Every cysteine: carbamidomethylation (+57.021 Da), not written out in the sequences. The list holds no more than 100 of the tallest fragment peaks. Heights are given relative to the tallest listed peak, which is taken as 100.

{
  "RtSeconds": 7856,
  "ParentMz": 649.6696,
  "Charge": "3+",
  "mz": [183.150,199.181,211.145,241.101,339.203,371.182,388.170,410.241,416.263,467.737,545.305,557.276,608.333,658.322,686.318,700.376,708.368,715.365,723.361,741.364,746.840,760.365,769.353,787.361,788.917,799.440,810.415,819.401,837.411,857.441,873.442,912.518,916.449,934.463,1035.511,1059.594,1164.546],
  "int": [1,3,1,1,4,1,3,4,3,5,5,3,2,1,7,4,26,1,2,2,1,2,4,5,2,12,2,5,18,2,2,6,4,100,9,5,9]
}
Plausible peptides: {"LLPLQAM[+15.9949]ETPEYEQLR": "90%"}
Modifications: oxidation on M7 | Chemical formula: C86H139N21O28S | Calculated monoisotopic mass: 1945.9819 Da | Explained intensity: 78% | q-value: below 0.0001 | Protein: Rhoptry protein ROP2A (BN1205_030050, B9QMZ2) | Position in protein: 543-558 | Order taken from the database: L1-M7, Q14-R16
Marked peaks:
* 183.150 = LP-CO internal
* 199.181 = a2
* 211.145 = LP internal
* 339.203 = PLQ internal
* 410.241 = PLQA internal
* 416.263 = y3
* 467.737 = y7^2
* 545.305 = y4
* 557.276 = PLQAM[+15.9949] internal
* 686.318 = PLQAM[+15.9949]E internal
* 708.368 = y5
* 746.840 = y12-H2O^2
* 819.401 = y6-H2O
* 837.411 = y6
* 916.449 = y7-H2O
* 934.463 = y7
* 1035.511 = y8
* 1164.546 = y9

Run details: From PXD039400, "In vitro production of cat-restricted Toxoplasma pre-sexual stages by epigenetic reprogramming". Species in the dataset: Homo sapiens and Toxoplasma gondii RH. Protein digestion was performed with trypsin. Data were collected on Q Exactive HF.